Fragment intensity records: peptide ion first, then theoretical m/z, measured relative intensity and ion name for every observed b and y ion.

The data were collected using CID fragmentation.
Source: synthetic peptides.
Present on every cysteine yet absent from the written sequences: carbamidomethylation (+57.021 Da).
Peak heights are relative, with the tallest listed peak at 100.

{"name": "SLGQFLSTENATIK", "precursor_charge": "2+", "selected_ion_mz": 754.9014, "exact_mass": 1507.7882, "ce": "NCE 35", "msms": {"258.145": [1, "b_3"], "260.197": [2, "y_2"], "361.245": [6, "y_3"], "386.203": [5, "b_4"], "432.227": [4, "y_8++"], "432.282": [4, "y_4"], "533.272": [14, "b_5"], "546.325": [11, "y_5"], "562.303": [2, "y_10++"], "626.333": [4, "y_11++"], "646.356": [30, "b_6"], "654.843": [17, "y_12++"], "675.367": [13, "y_6"], "711.385": [2, "y_13++"], "733.388": [5, "b_7"], "776.415": [27, "y_7"], "834.436": [3, "b_8"], "863.447": [100, "y_8"], "963.478": [3, "b_9"], "976.531": [65, "y_9"], "1077.521": [3, "b_10"], "1123.599": [49, "y_10"], "1148.558": [6, "b_11"], "1249.606": [3, "b_12"], "1251.658": [1, "y_11"], "1308.679": [8, "y_12"], "1362.690": [5, "b_13"]}}

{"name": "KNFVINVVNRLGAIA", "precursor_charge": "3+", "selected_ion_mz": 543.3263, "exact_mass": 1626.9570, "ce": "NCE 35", "msms": {"203.139": [4, "y_2"], "243.145": [3, "b_2"], "245.145": [13, "b_4++"], "274.176": [1, "y_3"], "331.198": [8, "y_4"], "357.716": [2, "y_7++"], "390.214": [1, "b_3"], "407.251": [5, "y_8++"], "408.242": [13, "b_7++"], "444.282": [8, "y_5"], "457.777": [7, "b_8++"], "489.282": [9, "b_4"], "513.806": [42, "y_10++"], "514.798": [19, "b_9++"], "570.348": [1, "y_11++"], "592.849": [12, "b_10++"], "600.383": [2, "y_6"], "602.366": [3, "b_5"], "619.883": [1, "y_12++"], "649.391": [14, "b_11++"], "677.901": [9, "b_12++"], "693.417": [1, "y_13++"], "713.420": [100, "b_13++"], "714.426": [38, "y_7"], "716.409": [6, "b_6"], "750.438": [2, "y_14++"], "769.962": [55, "b_14++"], "813.494": [6, "y_8"], "815.477": [5, "b_7"], "912.562": [1, "y_9"], "914.546": [1, "b_8"], "1026.605": [1, "y_10"], "1028.589": [1, "b_9"], "1139.690": [1, "y_11"]}}

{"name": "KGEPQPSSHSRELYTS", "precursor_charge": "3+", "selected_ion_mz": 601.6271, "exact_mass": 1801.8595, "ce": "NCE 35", "msms": {"186.124": [1, "b_2"], "207.098": [5, "y_2"], "270.642": [1, "b_5++"], "315.166": [4, "b_3"], "319.169": [1, "b_6++"], "362.685": [1, "b_7++"], "370.161": [2, "y_3"], "406.201": [1, "b_8++"], "412.219": [2, "b_4"], "428.214": [1, "y_7++"], "474.730": [5, "b_9++"], "483.245": [2, "y_4"], "496.743": [6, "y_8++"], "518.246": [5, "b_10++"], "540.259": [12, "y_9++"], "540.278": [12, "b_5"], "583.775": [21, "y_10++"], "612.288": [1, "y_5"], "632.302": [14, "y_11++"], "637.330": [7, "b_6"], "660.818": [7, "b_12++"], "696.331": [1, "y_12++"], "717.360": [42, "b_13++"], "724.362": [4, "b_7"], "744.857": [20, "y_13++"], "768.389": [4, "y_6"], "798.892": [100, "b_14++"], "809.379": [3, "y_14++"], "811.394": [5, "b_8"], "837.890": [41, "y_15++"], "849.416": [52, "b_15++"], "855.421": [9, "y_7"], "948.453": [1, "b_9"], "992.480": [3, "y_8"], "1035.485": [1, "b_10"], "1079.512": [2, "y_9"], "1166.544": [1, "y_10"], "1191.587": [1, "b_11"], "1263.596": [4, "y_11"], "1391.655": [1, "y_12"], "1488.708": [1, "y_13"]}}

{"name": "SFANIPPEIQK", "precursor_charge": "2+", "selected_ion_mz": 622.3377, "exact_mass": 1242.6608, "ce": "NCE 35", "msms": {"235.108": [1, "b_2"], "275.171": [1, "y_2"], "306.145": [2, "b_3"], "356.205": [1, "y_6++"], "388.255": [3, "y_3"], "420.188": [3, "b_4"], "469.769": [1, "y_8++"], "505.287": [7, "y_9++"], "517.298": [5, "y_4"], "533.272": [44, "b_5"], "578.822": [3, "y_10++"], "614.351": [10, "y_5"], "630.325": [1, "b_6"], "711.404": [100, "y_6"], "727.377": [1, "b_7"], "824.488": [4, "y_7"], "856.420": [2, "b_8"], "938.531": [4, "y_8"], "969.504": [2, "b_9"], "1009.568": [3, "y_9"], "1097.563": [2, "b_10"], "1156.636": [1, "y_10"]}}